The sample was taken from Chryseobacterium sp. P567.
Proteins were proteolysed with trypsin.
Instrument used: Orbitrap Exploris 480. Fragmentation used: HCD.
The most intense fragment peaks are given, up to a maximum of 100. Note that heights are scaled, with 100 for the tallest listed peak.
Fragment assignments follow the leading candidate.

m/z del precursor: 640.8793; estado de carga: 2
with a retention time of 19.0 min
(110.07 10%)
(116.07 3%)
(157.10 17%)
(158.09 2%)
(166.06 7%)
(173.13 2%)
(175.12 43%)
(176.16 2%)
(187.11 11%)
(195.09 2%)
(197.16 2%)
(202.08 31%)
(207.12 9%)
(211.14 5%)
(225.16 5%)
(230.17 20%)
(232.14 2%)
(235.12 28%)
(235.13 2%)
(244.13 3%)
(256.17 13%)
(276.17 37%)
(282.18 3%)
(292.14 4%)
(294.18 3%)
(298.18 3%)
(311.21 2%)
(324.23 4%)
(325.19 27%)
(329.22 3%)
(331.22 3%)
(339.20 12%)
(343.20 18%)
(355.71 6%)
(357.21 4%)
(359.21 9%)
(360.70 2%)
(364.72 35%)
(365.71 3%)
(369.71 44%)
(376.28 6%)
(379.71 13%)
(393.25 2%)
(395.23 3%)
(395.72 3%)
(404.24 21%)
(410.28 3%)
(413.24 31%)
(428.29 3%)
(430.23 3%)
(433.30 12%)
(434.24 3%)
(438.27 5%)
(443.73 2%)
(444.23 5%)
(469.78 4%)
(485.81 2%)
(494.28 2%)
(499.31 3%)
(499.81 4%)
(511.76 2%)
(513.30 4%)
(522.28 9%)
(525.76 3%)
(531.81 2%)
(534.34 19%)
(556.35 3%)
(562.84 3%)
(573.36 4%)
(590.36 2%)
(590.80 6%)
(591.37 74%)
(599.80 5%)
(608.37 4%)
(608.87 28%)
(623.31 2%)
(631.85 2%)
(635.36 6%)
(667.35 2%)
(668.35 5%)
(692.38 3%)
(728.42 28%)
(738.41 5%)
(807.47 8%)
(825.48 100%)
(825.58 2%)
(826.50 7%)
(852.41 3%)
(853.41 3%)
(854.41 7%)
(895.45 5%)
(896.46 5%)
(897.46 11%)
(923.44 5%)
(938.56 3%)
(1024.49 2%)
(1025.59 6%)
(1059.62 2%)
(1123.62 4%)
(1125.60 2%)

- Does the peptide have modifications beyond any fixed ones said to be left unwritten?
  Yes: a TMT 6/10/11-plex tag on K11.

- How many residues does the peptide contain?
  It contains 11 residues.

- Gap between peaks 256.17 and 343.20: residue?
  The step is 87.03; serine (S) has residue mass 87.03 and matches it.

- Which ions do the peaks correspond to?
  y1 +K(tmt) (376.28) | y2 +G (433.30) | y3 +T (534.34) | y4 +G (591.37) | y5 +H (728.42) | y5^2 (364.72) | y6 +P (825.48) | y6^2 (413.24) | y7 +L (938.56) | y7^2 (469.78) | y8 +S (1025.59) | y8^2 (513.30) | y9^2 +V (562.84) | b2 +GV (157.10) | b3 +V (256.17) | b4 +S (343.20) | y4-H2O (573.36) | y5-H2O^2 (355.71) | y6-H2O (807.47) | y6-H2O^2 (404.24) | b4-H2O (325.19) | b5-H2O (438.27) | int VS (187.11) | int HG (195.09) | int PH-CO (207.12) | int LP (211.14) | int PH (235.12) | int PHG (292.14) | int SLP (298.18) | imm H (110.07) | tag ion (230.17)

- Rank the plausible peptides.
  GVVSLPHGTGK(tmt)
Chance of being right: 0.99

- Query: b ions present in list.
  b2, b3 and b4.

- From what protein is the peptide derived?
  Large ribosomal subunit protein uL1 (rplA, A0A1Z3W5K2, Chryseobacterium indologenes), residues 61 to 71; it is shared, with other genes numbering 1.

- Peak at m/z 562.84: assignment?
  m/z 562.84: y9^2, the last 9 residues (VSLPHGTGK), charge 2+.